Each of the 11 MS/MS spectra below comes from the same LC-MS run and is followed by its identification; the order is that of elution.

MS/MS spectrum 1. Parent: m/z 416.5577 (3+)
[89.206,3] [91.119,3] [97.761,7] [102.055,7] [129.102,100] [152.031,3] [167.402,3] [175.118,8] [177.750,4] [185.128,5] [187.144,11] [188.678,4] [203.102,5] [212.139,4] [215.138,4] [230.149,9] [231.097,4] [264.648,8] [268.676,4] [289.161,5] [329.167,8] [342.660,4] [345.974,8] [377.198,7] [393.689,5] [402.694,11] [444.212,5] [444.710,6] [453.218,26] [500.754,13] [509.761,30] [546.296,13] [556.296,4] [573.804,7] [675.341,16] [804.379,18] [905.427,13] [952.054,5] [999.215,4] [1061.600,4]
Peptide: TKLTEEEKNR
Posterior probability: 99%
Modified residues: none
Error: -0.4 ppm
Cleavages seen: 8 of 9
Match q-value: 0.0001
Measured neutral mass: 1246.651 Da
Labelled peaks: 102.055 E immonium; 175.118 y1; 187.144 internal LT-CO; 203.102 internal TE-CO; 212.139 b2-H2O; 215.138 internal LT; 230.149 b2; 231.097 internal TE; 264.648 y4-H2O^2; 289.161 y2; 329.167 y5-H2O^2; 393.689 y6-H2O^2; 402.694 y6^2; 444.212 y7-H2O^2; 453.218 y7^2; 500.754 y8-H2O^2; 509.761 y8^2; 546.296 y4; 556.296 b5-NH3; 573.804 y9^2; 675.341 y5; 804.379 y6; 905.427 y7

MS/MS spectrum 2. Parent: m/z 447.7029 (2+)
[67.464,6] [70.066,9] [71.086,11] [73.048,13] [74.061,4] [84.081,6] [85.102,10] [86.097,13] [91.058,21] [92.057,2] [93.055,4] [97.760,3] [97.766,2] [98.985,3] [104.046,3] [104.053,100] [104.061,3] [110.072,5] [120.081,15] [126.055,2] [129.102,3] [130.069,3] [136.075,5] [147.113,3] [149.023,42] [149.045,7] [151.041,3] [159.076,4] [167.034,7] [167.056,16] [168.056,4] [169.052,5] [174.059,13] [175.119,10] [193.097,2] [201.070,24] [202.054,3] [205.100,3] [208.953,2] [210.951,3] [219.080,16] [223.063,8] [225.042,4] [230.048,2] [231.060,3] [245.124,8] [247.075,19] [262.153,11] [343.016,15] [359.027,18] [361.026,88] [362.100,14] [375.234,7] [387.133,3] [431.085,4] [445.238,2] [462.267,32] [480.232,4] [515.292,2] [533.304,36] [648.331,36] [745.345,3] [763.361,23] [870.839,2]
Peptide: MDDASISR
Posterior probability: 99%
Modified residues: none
Error: -0.0 ppm
Cleavages seen: 7 of 7
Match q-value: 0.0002
Measured neutral mass: 893.391 Da
Labelled peaks: 86.097 L/I immonium; 104.053 M immonium; 159.076 internal AS; 175.119 y1; 219.080 a2; 231.060 internal DD; 245.124 y2-NH3; 247.075 b2; 262.153 y2; 362.100 b3; 375.234 y3; 445.238 y4-NH3; 462.267 y4; 515.292 y5-H2O; 533.304 y5; 648.331 y6; 745.345 y7-H2O; 763.361 y7

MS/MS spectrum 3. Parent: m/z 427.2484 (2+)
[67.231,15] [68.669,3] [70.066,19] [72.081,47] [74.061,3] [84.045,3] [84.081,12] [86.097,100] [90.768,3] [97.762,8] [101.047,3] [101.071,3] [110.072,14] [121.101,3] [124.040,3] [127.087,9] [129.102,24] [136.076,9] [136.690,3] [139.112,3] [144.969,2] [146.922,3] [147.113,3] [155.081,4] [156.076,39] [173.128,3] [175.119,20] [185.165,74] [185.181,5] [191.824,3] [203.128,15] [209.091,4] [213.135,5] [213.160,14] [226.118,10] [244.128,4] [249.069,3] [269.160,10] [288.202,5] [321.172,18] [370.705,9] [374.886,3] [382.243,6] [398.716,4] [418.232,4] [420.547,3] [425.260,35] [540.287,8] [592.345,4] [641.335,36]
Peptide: LVTDHLR
Posterior probability: 99%
Modified residues: none
Error: +0.6 ppm
Cleavages seen: 6 of 6
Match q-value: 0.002
Measured neutral mass: 852.482 Da
Labelled peaks: 72.081 V immonium; 74.061 T immonium; 86.097 L/I immonium; 110.072 H immonium; 175.119 y1; 185.165 a2; 213.160 b2; 288.202 y2; 321.172 y5^2; 370.705 y6^2; 425.260 y3; 540.287 y4; 641.335 y5

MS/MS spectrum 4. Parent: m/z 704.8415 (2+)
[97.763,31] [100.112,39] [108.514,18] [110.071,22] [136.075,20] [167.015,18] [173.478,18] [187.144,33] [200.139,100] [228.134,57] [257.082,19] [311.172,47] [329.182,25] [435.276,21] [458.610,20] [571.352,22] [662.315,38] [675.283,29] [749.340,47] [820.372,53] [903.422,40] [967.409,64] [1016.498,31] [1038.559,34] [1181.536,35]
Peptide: NITIM(ox)ASGNTGGEK
Posterior probability: 90%
Modified residues: oxidation on M5
Error: +1.5 ppm
Cleavages seen: 6 of 13
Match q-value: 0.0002
Measured neutral mass: 1407.668 Da
Labelled peaks: 200.139 a2; 228.134 b2; 311.172 b3-H2O; 329.182 b3; 662.315 y7; 749.340 y8; 820.372 y9; 967.409 y10; 1016.498 y11-CH4SO; 1181.536 y12

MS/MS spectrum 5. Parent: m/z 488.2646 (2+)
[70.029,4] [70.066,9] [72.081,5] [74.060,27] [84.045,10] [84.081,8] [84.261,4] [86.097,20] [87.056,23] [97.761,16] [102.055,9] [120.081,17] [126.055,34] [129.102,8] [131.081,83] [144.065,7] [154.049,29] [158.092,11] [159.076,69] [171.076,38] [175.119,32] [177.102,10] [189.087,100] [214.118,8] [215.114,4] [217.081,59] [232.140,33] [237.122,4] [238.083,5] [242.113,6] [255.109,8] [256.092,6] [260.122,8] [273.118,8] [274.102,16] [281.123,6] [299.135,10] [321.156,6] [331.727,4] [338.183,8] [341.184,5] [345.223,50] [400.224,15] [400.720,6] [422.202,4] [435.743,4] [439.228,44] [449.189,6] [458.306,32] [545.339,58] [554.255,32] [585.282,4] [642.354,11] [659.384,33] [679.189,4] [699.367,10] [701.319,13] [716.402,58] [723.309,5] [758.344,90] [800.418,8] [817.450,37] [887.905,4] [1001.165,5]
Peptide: SATGNSILGR
Posterior probability: 99%
Modified residues: none
Error: +0.1 ppm
Cleavages seen: 8 of 9
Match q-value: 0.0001
Measured neutral mass: 974.515 Da
Labelled peaks: 74.060 T immonium; 86.097 L/I immonium; 87.056 N immonium; 131.081 a2; 158.092 y1-NH3; 159.076 b2; 175.119 y1; 215.114 y2-NH3; 232.140 y2; 242.113 b3-H2O; 255.109 internal TGN-H2O; 260.122 b3; 273.118 internal TGN; 299.135 b4-H2O; 345.223 y3; 400.224 y8-H2O^2; 400.720 y8-NH3^2; 435.743 y9-H2O^2; 458.306 y4; 545.339 y5; 642.354 y6-NH3; 659.384 y6; 716.402 y7; 800.418 y8-NH3; 817.450 y8

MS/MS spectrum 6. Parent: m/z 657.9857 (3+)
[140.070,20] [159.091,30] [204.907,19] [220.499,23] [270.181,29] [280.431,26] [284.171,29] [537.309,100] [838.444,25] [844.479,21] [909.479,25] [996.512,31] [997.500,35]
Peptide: VSQTETGSWSAETAPGVHK
Posterior probability: 90%
Modified residues: none
Error: +1.0 ppm
Cleavages seen: 5 of 18
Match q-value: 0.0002
Measured neutral mass: 1970.935 Da
Labelled peaks: 159.091 W immonium; 284.171 y2; 537.309 y5; 838.444 y8; 909.479 y9; 996.512 y10

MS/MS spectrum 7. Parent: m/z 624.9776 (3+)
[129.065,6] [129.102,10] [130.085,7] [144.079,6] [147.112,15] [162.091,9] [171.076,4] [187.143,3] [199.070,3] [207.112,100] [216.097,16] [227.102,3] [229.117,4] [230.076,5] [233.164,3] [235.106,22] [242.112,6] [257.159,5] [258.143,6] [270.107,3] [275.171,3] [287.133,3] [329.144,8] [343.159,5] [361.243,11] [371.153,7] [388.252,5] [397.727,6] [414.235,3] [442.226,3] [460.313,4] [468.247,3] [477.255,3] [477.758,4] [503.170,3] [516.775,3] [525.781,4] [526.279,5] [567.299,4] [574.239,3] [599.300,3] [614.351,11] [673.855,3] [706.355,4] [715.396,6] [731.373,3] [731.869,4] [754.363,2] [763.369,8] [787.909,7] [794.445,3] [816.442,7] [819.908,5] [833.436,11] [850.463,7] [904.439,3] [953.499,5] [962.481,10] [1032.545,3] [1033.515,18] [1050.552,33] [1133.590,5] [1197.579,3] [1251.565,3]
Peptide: SFLDNVM(ox)PHTTPELQK
Posterior probability: 99%
Modified residues: oxidation on M7
Error: +1.2 ppm
Cleavages seen: 11 of 15
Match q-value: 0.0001
Measured neutral mass: 1871.911 Da
Labelled peaks: 129.102 y1-H2O; 130.085 y1-NH3; 147.112 y1; 207.112 a2; 227.102 internal PE; 229.117 internal LD; 230.076 internal DN; 235.106 b2; 257.159 y2-H2O; 258.143 y2-NH3; 275.171 y2; 329.144 internal DNV; 343.159 internal LDN; 388.252 y3; 442.226 internal LDNV; 468.247 y8-H2O^2; 477.255 y8^2; 516.775 y9-H2O^2; 525.781 y9^2; 526.279 y9^2 isotope; 567.299 y10-CH4SO^2; 599.300 y10^2; 614.351 y5; 715.396 y6; 754.363 y13-H2O^2; 763.369 y13^2; 787.909 y14-CH4SO^2; 816.442 y7; 819.908 y14^2; 953.499 y8; 1032.545 y9-H2O; 1033.515 y9-NH3; 1050.552 y9; 1133.590 y10-CH4SO; 1197.579 y10

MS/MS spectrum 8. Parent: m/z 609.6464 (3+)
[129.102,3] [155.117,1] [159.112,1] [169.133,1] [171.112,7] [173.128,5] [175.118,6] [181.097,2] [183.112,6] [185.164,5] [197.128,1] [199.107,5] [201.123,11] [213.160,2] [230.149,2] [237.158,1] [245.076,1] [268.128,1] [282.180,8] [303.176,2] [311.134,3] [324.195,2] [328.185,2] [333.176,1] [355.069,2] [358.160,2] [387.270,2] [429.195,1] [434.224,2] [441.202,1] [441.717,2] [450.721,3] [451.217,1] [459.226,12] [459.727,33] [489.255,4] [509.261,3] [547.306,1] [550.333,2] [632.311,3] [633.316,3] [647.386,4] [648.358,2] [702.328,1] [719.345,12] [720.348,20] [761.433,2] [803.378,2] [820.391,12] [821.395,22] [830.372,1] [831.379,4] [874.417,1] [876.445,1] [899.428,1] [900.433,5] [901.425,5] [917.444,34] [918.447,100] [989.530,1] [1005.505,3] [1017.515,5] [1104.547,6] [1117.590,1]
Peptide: EAQIMHQLDNPYIVR
Posterior probability: 90%
Modified residues: none
Error: +1.6 ppm
Cleavages seen: 8 of 14
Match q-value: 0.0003
Measured neutral mass: 1825.917 Da
Labelled peaks: 175.118 y1; 311.134 b3-H2O; 324.195 y5^2; 387.270 y3; 550.333 y4; 647.386 y5; 761.433 y6; 820.391 b7-H2O; 876.445 y7; 989.530 y8; 1117.590 y9

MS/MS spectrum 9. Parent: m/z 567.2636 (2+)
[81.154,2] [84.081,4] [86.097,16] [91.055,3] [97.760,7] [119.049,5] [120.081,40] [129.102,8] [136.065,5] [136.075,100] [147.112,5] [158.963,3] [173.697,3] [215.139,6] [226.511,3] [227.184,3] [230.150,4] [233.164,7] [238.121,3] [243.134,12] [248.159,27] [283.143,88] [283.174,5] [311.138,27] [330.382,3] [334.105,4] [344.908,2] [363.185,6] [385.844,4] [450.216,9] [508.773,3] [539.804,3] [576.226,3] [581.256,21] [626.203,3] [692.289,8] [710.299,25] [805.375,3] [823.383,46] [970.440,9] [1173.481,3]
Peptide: YFLEMSDTK
Posterior probability: 99%
Modified residues: none
Error: +1.4 ppm
Cleavages seen: 7 of 8
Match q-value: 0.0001
Measured neutral mass: 1132.513 Da
Labelled peaks: 84.081 K-NH3 immonium; 86.097 L/I immonium; 120.081 F immonium; 129.102 y1-H2O; 136.075 Y immonium; 147.112 y1; 215.139 internal LE-CO; 230.150 y2-H2O; 243.134 internal LE; 248.159 y2; 283.143 a2; 311.138 b2; 334.105 internal MSD; 363.185 y3; 450.216 y4; 581.256 y5; 692.289 y6-H2O; 710.299 y6; 805.375 y7-H2O; 823.383 y7

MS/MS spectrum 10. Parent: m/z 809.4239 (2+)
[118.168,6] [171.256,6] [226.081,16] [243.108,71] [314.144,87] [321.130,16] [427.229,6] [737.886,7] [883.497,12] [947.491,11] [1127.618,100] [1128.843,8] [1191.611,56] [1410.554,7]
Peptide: NQALPFPSNITLM(ox)R
Posterior probability: 90%
Modified residues: oxidation on M13
Error: -0.8 ppm
Cleavages seen: 4 of 13
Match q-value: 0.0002
Measured neutral mass: 1616.833 Da
Labelled peaks: 226.081 b2-NH3; 243.108 b2; 314.144 b3; 427.229 b4; 883.497 y8-CH4SO; 947.491 y8; 1127.618 y10-CH4SO; 1191.611 y10

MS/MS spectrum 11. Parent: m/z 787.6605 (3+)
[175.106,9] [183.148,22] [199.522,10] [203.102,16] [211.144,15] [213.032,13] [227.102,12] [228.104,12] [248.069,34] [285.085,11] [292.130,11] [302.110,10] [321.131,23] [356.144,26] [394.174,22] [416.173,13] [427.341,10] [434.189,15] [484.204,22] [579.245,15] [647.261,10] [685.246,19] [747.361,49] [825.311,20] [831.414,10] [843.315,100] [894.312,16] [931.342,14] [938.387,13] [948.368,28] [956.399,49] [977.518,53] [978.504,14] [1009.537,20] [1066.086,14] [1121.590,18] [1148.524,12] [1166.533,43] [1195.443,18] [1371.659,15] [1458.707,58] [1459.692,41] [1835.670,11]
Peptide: SC(cam)PEEQYWDPLLGTC(cam)MSC(cam)K
Posterior probability: 90%
Modified residues: carbamidomethylation on C2, carbamidomethylation on C15 and carbamidomethylation on C18
Error: +0.6 ppm
Cleavages seen: 6 of 18
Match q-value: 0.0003
Measured neutral mass: 2359.960 Da
Labelled peaks: 248.069 b2; 356.144 internal PEE; 394.174 y3; 484.204 internal PEEQ; 685.246 y5; 825.311 y7-H2O; 843.315 y7; 938.387 y8-H2O; 956.399 y8; 1148.524 y10-H2O; 1166.533 y10; 1195.443 b9

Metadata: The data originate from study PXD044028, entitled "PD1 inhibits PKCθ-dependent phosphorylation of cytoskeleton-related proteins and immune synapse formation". Sample from Homo sapiens. The study asks which intracellular pathways PD1 engagement targets in primary human T cells, using phosphoproteomics and PKCθ co-immunoprecipitation. These runs are PKCθ immunoprecipitates from CD4 T cells triggered with TCR-stimulatory beads carrying PDL1 (PD1 triggering) or a control protein (TACI). Recorded for this sample: material: primary CD4 T cells; extract: anti-PKCθ immunoprecipitation. Cleaved with trypsin.